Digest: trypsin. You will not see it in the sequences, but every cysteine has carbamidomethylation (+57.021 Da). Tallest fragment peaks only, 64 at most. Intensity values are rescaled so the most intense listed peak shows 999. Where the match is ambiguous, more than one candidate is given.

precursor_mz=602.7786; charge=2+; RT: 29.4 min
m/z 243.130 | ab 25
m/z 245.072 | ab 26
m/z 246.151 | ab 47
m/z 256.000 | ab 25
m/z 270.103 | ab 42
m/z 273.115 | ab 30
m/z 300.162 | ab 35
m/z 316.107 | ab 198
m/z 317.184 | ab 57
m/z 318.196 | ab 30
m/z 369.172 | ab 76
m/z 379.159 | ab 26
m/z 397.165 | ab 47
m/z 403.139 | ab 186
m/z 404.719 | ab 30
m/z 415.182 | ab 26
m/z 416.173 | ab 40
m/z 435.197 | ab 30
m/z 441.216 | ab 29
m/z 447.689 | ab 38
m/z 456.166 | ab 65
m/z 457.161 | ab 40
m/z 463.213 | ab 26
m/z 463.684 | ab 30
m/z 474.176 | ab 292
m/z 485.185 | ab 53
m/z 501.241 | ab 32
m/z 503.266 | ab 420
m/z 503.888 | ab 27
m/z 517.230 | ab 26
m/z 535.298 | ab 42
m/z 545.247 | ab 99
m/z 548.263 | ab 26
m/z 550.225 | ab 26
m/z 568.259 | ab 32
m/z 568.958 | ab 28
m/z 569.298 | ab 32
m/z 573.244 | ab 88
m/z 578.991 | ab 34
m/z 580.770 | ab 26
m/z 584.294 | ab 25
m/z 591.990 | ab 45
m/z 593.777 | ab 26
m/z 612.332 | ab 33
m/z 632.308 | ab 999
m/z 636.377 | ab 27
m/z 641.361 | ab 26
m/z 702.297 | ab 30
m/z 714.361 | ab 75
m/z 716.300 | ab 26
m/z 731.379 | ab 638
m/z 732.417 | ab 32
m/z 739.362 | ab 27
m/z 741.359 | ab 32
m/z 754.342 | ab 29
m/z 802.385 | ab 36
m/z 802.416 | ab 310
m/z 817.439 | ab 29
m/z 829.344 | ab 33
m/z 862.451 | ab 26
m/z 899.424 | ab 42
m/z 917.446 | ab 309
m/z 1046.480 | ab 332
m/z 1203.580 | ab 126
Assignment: SAEDAVEWAAR, probability 99%
Calculated monoisotopic mass: 1203.5520 Da | Backbone bonds with an ion: 8 of 10 | Measured neutral mass: 1203.543 Da | Peptide ends: one end was not made by the enzyme
Identified fragments:
- 246.151: y2
- 270.103: b3-18
- 300.162: y3-17
- 317.184: y3
- 403.139: b4
- 415.182: internal-EDAV
- 456.166: b5-18
- 474.176: b5
- 503.266: y4
- 573.244: b6
- 593.777: precursor-18^2
- 632.308: y5
- 702.297: b7
- 714.361: y6-17
- 731.379: y6
- 802.416: y7
- 899.424: y8-18
- 917.446: y8
- 1046.480: y9